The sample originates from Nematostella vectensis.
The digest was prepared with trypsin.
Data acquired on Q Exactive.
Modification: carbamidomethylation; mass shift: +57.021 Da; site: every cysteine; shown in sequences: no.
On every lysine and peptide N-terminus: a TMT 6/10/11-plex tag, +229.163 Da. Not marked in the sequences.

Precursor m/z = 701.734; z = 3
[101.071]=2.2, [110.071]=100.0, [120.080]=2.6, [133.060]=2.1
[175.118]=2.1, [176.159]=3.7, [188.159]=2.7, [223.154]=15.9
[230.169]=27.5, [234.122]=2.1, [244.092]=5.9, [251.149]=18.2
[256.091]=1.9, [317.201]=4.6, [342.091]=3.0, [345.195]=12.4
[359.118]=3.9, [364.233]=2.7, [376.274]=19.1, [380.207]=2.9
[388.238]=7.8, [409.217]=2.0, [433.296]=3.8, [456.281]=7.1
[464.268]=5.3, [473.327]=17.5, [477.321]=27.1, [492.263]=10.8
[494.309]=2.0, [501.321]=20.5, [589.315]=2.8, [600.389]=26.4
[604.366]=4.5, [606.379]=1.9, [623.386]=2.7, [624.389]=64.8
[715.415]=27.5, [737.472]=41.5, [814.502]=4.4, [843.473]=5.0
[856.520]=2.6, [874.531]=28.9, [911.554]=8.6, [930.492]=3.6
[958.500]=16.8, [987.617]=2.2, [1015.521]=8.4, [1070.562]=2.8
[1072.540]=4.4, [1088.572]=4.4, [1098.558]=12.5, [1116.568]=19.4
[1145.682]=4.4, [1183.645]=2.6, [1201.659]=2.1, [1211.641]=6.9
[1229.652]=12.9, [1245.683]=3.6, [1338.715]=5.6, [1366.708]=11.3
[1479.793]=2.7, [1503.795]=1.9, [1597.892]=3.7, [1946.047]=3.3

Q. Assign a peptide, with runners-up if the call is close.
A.
#1 SALVDQDGTLHLFTK: 99%

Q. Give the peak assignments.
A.
101.071  Imm-Q
110.071  Imm-H
120.080  Imm-F
223.154  int(LH-CO)
230.169  whole tag
244.092  int(DQ)
251.149  int(LH)
317.201  b1
359.118  int(DQD)
364.233  int(LHL)
376.274  y1
388.238  b2
409.217  int(GTLH)
473.327  a3
477.321  y2
494.309  y6++
501.321  b3
600.389  b4
606.379  y3-H2O
624.389  y3
715.415  b5
737.472  y4
843.473  b6
856.520  y5-H2O
874.531  y5
958.500  b7
987.617  y6
1015.521  b8
1088.572  a9
1098.558  b9-H2O
1116.568  b9
1145.682  y8
1201.659  a10
1211.641  b10-H2O
1229.652  b10
1338.715  a11
1366.708  b11
1479.793  b12
1503.795  y11